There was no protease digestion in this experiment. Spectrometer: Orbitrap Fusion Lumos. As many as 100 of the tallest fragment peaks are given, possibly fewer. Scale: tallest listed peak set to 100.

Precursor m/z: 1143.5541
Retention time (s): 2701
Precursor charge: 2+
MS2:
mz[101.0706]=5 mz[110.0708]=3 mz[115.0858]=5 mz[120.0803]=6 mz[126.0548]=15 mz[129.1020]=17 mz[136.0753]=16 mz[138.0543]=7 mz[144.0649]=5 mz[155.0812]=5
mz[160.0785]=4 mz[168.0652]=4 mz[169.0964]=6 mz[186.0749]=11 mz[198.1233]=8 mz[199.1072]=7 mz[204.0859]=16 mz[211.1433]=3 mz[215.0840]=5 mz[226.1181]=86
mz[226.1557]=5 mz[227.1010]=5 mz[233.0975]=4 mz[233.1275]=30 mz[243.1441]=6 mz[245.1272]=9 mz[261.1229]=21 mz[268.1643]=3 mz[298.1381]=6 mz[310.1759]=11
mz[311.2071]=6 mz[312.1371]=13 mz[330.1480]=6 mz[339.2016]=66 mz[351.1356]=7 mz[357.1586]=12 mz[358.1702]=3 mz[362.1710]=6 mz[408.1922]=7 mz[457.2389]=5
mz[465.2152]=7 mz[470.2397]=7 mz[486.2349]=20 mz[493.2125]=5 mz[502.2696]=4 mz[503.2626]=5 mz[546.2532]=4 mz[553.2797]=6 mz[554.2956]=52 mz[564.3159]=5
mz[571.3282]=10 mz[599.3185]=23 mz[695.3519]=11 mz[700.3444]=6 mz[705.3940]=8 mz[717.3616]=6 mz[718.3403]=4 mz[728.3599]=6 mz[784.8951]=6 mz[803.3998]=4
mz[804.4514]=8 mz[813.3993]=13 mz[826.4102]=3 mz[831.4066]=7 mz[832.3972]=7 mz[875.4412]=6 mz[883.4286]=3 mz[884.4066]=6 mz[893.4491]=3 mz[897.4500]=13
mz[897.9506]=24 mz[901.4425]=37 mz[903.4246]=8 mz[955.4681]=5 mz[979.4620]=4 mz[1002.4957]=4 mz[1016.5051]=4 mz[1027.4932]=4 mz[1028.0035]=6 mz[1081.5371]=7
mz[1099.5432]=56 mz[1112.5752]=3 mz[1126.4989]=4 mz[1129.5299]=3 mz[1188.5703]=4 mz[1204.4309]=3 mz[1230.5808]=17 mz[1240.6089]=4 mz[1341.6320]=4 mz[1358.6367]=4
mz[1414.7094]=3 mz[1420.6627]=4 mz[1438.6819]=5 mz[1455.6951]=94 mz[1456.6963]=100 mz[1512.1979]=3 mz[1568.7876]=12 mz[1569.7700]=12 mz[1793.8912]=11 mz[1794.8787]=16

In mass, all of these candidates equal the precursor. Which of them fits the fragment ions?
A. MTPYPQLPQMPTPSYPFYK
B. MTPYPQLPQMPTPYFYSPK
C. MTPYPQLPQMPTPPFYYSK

A; MTPYPQLPQMPTPSYPFYK. The counts of b and y ions that match are 20 for A, 16 for B and 16 for C.

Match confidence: 99%
Ions assigned:
ion	m/z
immonium Q	101.07
immonium F	120.08
y1-H2O	129.10
immonium Y	136.08
b2-H2O	215.08
b2	233.10
y2	310.18
b3-H2O	312.14
b3	330.15
int. PQL	339.20
int. PQM	357.16
int. TPY	362.17
int. YPF	408.19
y3	457.24
a4	465.22
int. LPQM	470.24
int. PYPQ	486.23
b4	493.21
int. YPQL	502.27
int. PTPSY	546.25
y4	554.30
int. PQLPQ	564.32
int. PYPQL	599.32
int. PQLPQM	695.35
y5-NH3	700.34
y5	717.36
y12++	728.36
y13++	784.90
b7-H2O	813.40
b7	831.41
y7-H2O	883.43
y7-NH3	884.41
y15++	897.45
y15++ isotope	897.95
y7	901.44
y8	1002.50
y17++	1027.49
y17++ isotope	1028.00
y9-H2O	1081.54
y9	1099.54
y10	1230.58
y11-NH3	1341.63
y11	1358.64
y12-NH3	1438.68
y12	1455.70
y12 isotope	1456.70
y13	1568.79
y15	1793.89